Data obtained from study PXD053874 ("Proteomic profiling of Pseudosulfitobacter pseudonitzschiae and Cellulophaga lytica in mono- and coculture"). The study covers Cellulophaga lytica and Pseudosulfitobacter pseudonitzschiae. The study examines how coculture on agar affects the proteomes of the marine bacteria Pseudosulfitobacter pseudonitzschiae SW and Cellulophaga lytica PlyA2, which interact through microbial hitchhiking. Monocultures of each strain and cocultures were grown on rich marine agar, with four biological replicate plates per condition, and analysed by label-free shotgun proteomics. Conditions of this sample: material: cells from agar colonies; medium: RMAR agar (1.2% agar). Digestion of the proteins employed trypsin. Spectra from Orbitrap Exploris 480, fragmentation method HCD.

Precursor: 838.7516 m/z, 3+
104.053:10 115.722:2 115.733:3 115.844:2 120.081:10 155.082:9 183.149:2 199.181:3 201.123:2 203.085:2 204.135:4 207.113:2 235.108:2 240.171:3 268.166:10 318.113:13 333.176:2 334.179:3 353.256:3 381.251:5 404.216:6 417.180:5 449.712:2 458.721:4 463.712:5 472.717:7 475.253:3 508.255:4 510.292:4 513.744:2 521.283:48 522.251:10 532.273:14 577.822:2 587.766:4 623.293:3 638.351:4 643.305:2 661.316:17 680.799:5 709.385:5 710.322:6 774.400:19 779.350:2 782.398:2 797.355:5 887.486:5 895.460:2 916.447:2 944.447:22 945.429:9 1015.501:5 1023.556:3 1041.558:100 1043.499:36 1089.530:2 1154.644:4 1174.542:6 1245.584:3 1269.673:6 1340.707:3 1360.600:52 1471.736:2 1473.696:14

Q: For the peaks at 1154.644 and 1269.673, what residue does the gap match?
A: The spacing comes out at 115.029. That corresponds to aspartate (D), residue mass 115.027.

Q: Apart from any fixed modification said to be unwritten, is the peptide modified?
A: No, nothing to report.

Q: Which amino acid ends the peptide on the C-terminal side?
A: Lysine, K.

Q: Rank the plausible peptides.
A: YRDFQSFVMADIPGIIEGAAEGK
Est. probability: 99%
Also possible: nothing close

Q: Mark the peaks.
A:
* 1041.558 = y(11)
* 1360.600 = b(11)
* 521.283 = y(11)++
* 1043.499 = b(8)
* 774.400 = y(8)
* 661.316 = y(7)
* 532.273 = y(6)
* 1473.696 = b(12)
* 318.113 = internal MAD
* 104.053 = imm. M
* 522.251 = b(8)++
* 268.166 = internal IPG
* 120.081 = imm. F
* 155.082 = internal PG
* 472.717 = b(7)++
* 710.322 = b(5)
* 1174.542 = b(9)
* 1269.673 = y(13)
* 404.216 = y(4)
* 1015.501 = a(8)
* 463.712 = b(7)-H2O++
* 797.355 = b(6)
* 417.180 = b(3)-H2O
* 887.486 = y(9)
* 381.251 = internal IPGI
* 680.799 = b(11)++
* 204.135 = y(2)
* 510.292 = internal PGIIE
* 587.766 = b(9)++
* 1154.644 = y(12)
* 1245.584 = b(10)
* 1023.556 = y(11)-H2O
* 1340.707 = y(14)
* 334.179 = internal SFV
* 475.253 = y(5)
* 623.293 = b(10)++
* 643.305 = y(7)-H2O
* 577.822 = y(12)++
* 1089.530 = y(21)-NH3++
* 513.744 = b(8)-NH3++
* 203.085 = internal MA
* 333.176 = y(3)
* 207.113 = internal SF-CO
* 1471.736 = y(15)
* 235.108 = internal SF
* 779.350 = b(6)-H2O

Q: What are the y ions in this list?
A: y2, y3, y4, y5, y6, y7, y8, y9, y11, y12, y13, y14 and y15.

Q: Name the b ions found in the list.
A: b5, b6, b7, b8, b9, b10, b11 and b12.

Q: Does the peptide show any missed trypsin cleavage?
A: The count is 1, after R2.

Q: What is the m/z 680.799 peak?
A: The identity of the m/z 680.799 peak is b(11)++: the first 11 residues (YRDFQSFVMAD), charge 2+.